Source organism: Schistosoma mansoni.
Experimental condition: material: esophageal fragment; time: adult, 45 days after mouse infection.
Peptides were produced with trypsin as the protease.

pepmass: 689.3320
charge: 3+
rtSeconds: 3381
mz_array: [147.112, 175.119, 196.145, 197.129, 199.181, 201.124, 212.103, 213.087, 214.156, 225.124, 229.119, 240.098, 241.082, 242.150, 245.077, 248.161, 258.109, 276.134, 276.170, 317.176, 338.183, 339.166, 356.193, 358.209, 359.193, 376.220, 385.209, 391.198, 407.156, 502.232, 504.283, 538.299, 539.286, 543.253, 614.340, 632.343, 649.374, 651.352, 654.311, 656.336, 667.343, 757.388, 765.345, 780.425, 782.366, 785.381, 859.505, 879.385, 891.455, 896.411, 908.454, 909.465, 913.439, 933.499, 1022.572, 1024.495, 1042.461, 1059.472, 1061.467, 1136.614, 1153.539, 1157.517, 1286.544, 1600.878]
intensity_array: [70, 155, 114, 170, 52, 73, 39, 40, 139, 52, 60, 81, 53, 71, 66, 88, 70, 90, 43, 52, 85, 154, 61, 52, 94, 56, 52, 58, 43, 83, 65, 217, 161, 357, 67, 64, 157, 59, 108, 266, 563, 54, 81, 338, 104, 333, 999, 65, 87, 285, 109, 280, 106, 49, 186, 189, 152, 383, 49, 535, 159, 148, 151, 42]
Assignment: GVRDDIEQEDEIESYLR
Assignment confidence: 0.90
PTMs: none; Formula: C86H136N24O35; Calculated mass: 2064.9600 Da; Mass error: +6.9 ppm; Share of listed intensity explained: 44%; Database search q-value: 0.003; Measured neutral mass: 2064.974 Da
Identified fragments: y1 at 175.119; internal DI-CO at 201.124; internal DI at 229.119; internal EQ-H2O at 240.098; internal ED at 245.077; internal EQ at 258.109; y4 at 538.299; b5 at 543.253; b6 at 656.336; y5 at 667.343; a7 at 757.388; y6 at 780.425; b7 at 785.381; y7-H2O at 891.455; b8-NH3 at 896.411; y7 at 909.465; b8 at 913.439; y8 at 1024.495; y9 at 1153.539; b10 at 1157.517; b11 at 1286.544
Probable co-eluting peptide: FKDIFQEVYNQDYQTK (3+, m/z 689.33): y1 at 147.112; y2 at 248.161; b2 at 276.170; y3 at 376.220; b3 at 391.198; b4 at 504.283; y4 at 539.286; b5 at 651.352; y5 at 654.311; y6 at 782.366; b7 at 908.454; y8 at 1059.472